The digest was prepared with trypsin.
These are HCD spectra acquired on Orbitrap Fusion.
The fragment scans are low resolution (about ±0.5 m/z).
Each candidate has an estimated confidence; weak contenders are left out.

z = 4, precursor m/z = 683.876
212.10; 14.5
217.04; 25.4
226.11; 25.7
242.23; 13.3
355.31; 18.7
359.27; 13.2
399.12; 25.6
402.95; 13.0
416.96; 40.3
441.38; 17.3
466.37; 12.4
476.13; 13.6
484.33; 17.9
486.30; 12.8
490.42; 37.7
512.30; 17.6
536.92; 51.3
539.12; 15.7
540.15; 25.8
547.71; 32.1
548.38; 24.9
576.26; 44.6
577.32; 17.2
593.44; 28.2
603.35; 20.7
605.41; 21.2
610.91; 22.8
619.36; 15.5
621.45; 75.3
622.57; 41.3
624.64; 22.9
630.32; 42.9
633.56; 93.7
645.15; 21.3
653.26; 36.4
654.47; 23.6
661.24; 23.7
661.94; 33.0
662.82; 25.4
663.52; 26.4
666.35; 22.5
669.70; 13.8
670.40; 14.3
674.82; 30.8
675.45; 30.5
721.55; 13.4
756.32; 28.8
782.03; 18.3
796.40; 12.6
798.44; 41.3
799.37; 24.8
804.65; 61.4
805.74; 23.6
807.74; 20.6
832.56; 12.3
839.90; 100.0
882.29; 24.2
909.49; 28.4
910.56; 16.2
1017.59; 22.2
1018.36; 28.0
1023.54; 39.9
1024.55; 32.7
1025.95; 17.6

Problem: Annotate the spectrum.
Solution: 798.44 -> y7, 1023.54 -> y9, 605.41 -> y11++, 756.32 -> y14++, 804.65 -> y15++, 536.92 -> y15+++, 1017.59 -> y19++, 839.90 -> y24+++, 217.04 -> b2, 796.40 -> b8, 484.33 -> y4-NH3, 909.49 -> y8-NH3 or y17-H2O++, 799.37 -> y7 M+1, 1024.55 -> y9 M+1

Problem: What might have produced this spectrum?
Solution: SEPSGLKPTDLPSVDSVPKPSIIVNR
Assignment confidence: very high

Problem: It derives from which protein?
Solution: Enhancer of mRNA-decapping protein 4 (VCS, Q9LTT8), residues 584 to 609 (not unique: other genes encoding it, 3).

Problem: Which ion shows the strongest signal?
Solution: What appears at m/z 839.90 is y24+++, namely the last 24 residues (PSGLKPTDLPSVDSVPKPSIIVNR), charge 3+.